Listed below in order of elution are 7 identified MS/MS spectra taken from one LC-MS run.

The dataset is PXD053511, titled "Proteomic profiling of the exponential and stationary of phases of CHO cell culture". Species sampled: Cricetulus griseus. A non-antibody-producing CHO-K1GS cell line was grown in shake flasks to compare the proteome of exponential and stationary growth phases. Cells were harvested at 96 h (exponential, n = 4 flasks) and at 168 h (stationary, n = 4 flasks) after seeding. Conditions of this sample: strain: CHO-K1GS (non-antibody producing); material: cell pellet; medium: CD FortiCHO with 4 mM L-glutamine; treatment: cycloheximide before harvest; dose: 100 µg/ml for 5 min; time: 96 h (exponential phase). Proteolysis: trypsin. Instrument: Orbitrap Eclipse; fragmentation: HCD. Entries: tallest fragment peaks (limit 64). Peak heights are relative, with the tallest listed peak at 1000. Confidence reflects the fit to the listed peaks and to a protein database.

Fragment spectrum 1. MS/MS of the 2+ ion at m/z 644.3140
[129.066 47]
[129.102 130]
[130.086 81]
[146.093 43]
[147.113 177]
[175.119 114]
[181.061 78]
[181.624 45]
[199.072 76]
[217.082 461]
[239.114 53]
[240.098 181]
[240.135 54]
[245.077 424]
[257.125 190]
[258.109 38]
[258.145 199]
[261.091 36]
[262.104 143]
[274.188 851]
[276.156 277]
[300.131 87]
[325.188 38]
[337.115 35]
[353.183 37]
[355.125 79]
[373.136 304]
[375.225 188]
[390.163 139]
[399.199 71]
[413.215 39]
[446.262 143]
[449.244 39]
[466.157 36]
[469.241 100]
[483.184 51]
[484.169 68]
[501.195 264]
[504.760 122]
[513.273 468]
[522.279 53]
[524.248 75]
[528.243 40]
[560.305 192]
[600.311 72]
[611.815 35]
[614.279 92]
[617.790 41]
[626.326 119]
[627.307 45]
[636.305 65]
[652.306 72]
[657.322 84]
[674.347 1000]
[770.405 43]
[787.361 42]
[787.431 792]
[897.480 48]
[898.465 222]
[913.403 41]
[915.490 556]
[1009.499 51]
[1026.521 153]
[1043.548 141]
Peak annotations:
  129.102 y1-H2O
  130.086 y1-NH3
  147.113 y1
  217.082 a2
  240.098 int(EQ-H2O)
  245.077 b2
  257.125 int(QQ)
  258.109 int(EQ)
  258.145 y2-H2O
  276.156 y2
  300.131 int(NNA)
  355.125 b3-H2O
  373.136 b3
  375.225 y3
  399.199 int(NNAV)
  413.215 int(INNA)
  446.262 y4
  449.244 y8-H2O++
  483.184 b4-H2O
  484.169 b4-NH3
  501.195 b4
  513.273 y9-H2O++
  522.279 y9++
  560.305 y5
  614.279 b5
  657.322 y6-NH3
  674.347 y6
  770.405 y7-NH3
  787.431 y7
  897.480 y8-H2O
  898.465 y8-NH3
  913.403 b8
  915.490 y8
  1026.521 y9-NH3
  1043.548 y9
First choice: DEQQINNAVEK
Confidence: 0.99
Modifications: none
Formula: C52H86N16O22
Monoisotopic mass: 1286.6103 Da
Error: +2.5 ppm

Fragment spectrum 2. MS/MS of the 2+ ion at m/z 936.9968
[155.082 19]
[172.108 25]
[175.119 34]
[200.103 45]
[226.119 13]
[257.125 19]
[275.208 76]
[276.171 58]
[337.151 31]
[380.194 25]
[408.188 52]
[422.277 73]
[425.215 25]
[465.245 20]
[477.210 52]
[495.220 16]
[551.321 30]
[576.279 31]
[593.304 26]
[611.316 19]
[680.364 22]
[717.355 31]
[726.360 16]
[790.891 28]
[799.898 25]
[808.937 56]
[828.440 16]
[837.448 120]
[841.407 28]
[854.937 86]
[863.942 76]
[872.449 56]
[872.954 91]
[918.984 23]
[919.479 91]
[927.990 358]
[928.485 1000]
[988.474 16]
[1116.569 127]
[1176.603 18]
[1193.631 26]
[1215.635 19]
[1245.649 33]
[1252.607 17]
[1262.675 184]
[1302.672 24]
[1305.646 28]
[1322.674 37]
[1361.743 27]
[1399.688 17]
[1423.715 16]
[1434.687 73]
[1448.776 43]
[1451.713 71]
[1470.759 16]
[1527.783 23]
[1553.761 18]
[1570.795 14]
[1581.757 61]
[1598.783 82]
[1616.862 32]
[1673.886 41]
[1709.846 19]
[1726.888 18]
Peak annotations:
  155.082 int(GP)
  172.108 a2
  200.103 b2
  226.119 int(AGP)
  257.125 b3
  275.208 y2
  276.171 int(FK)
  337.151 b4-NH3
  408.188 b5-NH3
  422.277 y3
  425.215 b5
  495.220 b6-NH3
  551.321 y4
  593.304 b7-H2O
  611.316 b7
  680.364 y5
  717.355 b14-H2O++
  726.360 b14++
  790.891 b15-H2O++
  799.898 b15++
  808.937 y14++
  828.440 y15-H2O++
  837.448 y15++
  854.937 b16-H2O++
  863.942 b16++
  927.990 prec-H2O++
  928.485 prec-NH3++
  1176.603 b12-NH3
  1193.631 b12
  1245.649 y10-NH3
  1262.675 y10
  1305.646 b13-NH3
  1322.674 b13
  1361.743 y11
  1423.715 a14
  1434.687 b14-NH3
  1448.776 y12
  1451.713 b14
  1570.795 a15
  1581.757 b15-NH3
  1598.783 b15
  1616.862 y14
  1673.886 y15
  1709.846 b16-NH3
  1726.888 b16
First choice: QAGPASVPLRSEEEFKK
Confidence: 0.99
Modifications: none
Formula: C82H133N23O27
Monoisotopic mass: 1871.9741 Da
Error: +2.6 ppm

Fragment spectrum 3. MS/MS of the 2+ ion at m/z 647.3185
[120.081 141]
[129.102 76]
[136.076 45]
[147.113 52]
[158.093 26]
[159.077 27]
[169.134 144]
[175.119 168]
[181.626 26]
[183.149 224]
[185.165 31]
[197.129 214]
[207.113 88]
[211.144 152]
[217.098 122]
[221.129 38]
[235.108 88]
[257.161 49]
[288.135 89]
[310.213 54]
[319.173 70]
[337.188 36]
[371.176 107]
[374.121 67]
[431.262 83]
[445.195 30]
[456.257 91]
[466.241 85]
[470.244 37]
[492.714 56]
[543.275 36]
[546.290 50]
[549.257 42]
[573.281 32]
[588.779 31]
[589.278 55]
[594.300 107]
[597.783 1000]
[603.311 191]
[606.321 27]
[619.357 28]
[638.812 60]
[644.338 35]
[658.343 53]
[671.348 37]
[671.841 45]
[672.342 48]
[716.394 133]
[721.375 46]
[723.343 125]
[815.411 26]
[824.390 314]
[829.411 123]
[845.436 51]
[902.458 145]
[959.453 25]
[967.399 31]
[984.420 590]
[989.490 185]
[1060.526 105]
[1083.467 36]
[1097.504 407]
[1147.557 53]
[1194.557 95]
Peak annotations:
  120.081 immonium F
  158.093 y1-NH3
  169.134 a2
  175.119 y1
  183.149 int(PL-CO)
  197.129 b2
  211.144 int(PL)
  310.213 b3
  319.173 y3
  371.176 int(PLC[Carbamidomethyl])
  466.241 y4
  470.244 b4
  492.714 y8++
  549.257 y9++
  588.779 y10-H2O++
  594.300 y5
  597.783 y10++
  723.343 y6
  824.390 y7
  967.399 y8-NH3
  984.420 y8
  1097.504 y9
  1194.557 y10
First choice: VPLC[Carbamidomethyl]TEQFGSR
Confidence: 0.99
Modifications: carbamidomethylation on C4
Formula: C55H88N16O18S
Monoisotopic mass: 1292.6183 Da
Error: +3.2 ppm

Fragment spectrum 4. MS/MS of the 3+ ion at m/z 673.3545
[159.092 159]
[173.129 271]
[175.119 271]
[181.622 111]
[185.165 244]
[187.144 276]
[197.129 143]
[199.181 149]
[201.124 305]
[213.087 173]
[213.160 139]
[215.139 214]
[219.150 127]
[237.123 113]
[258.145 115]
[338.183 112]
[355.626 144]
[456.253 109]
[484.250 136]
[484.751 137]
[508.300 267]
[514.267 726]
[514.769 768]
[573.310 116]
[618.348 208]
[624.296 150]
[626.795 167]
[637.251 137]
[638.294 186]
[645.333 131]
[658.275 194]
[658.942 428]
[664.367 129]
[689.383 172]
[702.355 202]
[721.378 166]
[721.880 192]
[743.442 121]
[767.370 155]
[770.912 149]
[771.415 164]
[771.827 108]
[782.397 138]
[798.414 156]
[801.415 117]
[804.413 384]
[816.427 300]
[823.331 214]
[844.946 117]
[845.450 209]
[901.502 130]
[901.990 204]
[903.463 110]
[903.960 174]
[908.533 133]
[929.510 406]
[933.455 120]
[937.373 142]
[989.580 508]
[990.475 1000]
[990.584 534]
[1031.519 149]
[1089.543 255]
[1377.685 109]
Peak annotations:
  456.253 b8-H2O++
  618.348 y5
  645.333 y12++
  689.383 y6
  798.414 b7-H2O
  804.413 y7
  816.427 b7
  929.510 b8
  933.455 y8
  990.475 y9
  1089.543 y10
First choice: KVPEFQSLVGEDATEQLK
Confidence: 0.90
Modifications: none
Formula: C89H144N22O31
Monoisotopic mass: 2017.0368 Da
Error: +2.4 ppm
Taxon: Cricetulus griseus

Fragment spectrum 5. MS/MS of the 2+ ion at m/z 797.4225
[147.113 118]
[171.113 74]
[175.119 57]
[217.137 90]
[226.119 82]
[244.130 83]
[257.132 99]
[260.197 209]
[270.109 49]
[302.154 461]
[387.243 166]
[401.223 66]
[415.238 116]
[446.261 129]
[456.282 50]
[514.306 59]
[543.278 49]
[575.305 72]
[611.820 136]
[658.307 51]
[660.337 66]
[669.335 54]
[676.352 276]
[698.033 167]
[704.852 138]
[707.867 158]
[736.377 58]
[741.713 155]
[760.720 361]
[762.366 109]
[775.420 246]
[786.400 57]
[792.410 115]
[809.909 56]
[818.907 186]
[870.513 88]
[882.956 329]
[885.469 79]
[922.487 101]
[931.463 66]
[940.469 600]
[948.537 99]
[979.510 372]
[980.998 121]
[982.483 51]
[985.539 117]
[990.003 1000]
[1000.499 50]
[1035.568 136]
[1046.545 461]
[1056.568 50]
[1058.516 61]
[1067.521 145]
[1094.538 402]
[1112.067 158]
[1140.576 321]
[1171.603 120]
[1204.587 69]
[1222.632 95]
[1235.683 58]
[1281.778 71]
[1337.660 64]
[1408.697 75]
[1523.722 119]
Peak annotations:
  147.113 y1
  270.109 b3-H2O
  446.261 y9++
  948.537 y10
  1035.568 y11
  1235.683 y13
First choice: DATASLSGTSALTGLTK
Confidence: 0.90
Modifications: none
Formula: C66H116N18O27
Monoisotopic mass: 1592.8257 Da
Error: +3.0 ppm
Probably mixed in: LGMIVDKIDADKDGFVTEGELK, 3+, precursor 798.42. Ions: b2 171.113, y2 260.197, b3 302.154, b4 415.238, b5 514.306, y5 575.305, y6 676.352, y7 775.420, b8 870.513, y8 922.487, y9 979.510, b9 985.539, y10 1094.538, b11 1171.603, y11 1222.632, y12 1337.660, y13 1408.697, y14 1523.722

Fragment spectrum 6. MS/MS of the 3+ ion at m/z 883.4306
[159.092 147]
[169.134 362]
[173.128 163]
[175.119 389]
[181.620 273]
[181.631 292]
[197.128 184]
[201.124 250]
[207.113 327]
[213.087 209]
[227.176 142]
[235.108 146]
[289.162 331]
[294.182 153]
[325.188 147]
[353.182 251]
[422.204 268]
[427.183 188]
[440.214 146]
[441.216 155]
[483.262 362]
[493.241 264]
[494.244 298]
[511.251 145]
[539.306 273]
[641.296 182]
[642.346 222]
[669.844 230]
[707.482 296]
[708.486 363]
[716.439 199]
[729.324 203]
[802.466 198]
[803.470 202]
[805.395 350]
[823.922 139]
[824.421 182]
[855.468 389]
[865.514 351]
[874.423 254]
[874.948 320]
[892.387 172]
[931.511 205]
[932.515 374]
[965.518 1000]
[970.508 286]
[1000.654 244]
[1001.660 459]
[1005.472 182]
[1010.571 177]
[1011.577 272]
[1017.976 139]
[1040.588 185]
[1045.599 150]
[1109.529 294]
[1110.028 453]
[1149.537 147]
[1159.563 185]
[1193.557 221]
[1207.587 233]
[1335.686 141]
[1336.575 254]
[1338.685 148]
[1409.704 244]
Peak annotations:
  175.119 y1
  207.113 a2
  235.108 b2
  289.162 y3
  483.262 y9++
  539.306 y5
  805.395 y22+++
  965.518 y9
  1109.529 y20++
  1110.028 y20++ M+1
  1207.587 y22++
  1409.704 y13
First choice: AYPVSGC[Carbamidomethyl]LDYLSEDLPDTIHIGGR
Confidence: 0.90
Modifications: carbamidomethylation on C7
Formula: C116H178N30O39S
Monoisotopic mass: 2647.2588 Da
Error: +4.2 ppm
Taxon: Cricetulus griseus
Probably mixed in: KLAPLLAPPVPDVDSSLESPTGSLLK, 3+, precursor 882.17. Ions: b7 707.482, y8 802.466, y9 931.511, b10 1000.654

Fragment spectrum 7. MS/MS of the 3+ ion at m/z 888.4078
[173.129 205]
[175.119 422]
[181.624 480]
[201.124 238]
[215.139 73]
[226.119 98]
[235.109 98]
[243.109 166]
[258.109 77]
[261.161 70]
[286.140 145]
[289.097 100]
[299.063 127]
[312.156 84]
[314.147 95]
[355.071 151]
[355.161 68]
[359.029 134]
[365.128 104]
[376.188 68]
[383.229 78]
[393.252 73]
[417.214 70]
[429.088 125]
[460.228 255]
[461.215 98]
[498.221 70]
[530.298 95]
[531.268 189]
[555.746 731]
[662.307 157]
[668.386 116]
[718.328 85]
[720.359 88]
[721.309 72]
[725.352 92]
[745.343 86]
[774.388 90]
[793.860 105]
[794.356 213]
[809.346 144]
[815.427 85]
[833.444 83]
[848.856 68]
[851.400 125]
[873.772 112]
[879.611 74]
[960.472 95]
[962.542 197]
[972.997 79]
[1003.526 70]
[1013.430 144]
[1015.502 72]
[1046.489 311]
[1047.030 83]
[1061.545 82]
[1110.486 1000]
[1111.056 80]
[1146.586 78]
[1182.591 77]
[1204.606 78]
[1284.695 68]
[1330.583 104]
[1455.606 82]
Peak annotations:
  173.129 a2
  175.119 y1
  201.124 b2
  226.119 int(QP)
  235.109 int(FS)
  243.109 int(AGN)
  261.161 int(LF)
  286.140 int(LGD)
  289.097 int(C[Carbamidomethyl]Q)
  365.128 int(FGC[Carbamidomethyl])
  376.188 int(VEF)
  417.214 b4-H2O
  460.228 y4
  530.298 b5-H2O
  531.268 y5
  555.746 y10++
  662.307 y6
  720.359 b7
  745.343 y7-CH4SO
  809.346 y7
  815.427 b8-H2O
  833.444 b8
  1013.430 y9
  1046.489 y10-CH4SO
  1061.545 b10
  1110.486 y10
  1455.606 y13
First choice: SLFSLGDIVEFGC[Carbamidomethyl]QPGFM[Oxidation]MAGNNR
Confidence: 0.98
Modifications: carbamidomethylation on C13 and oxidation on M18
Formula: C115H175N31O36S3
Monoisotopic mass: 2662.1978 Da
Error: +1.4 ppm
Taxon: Cricetulus griseus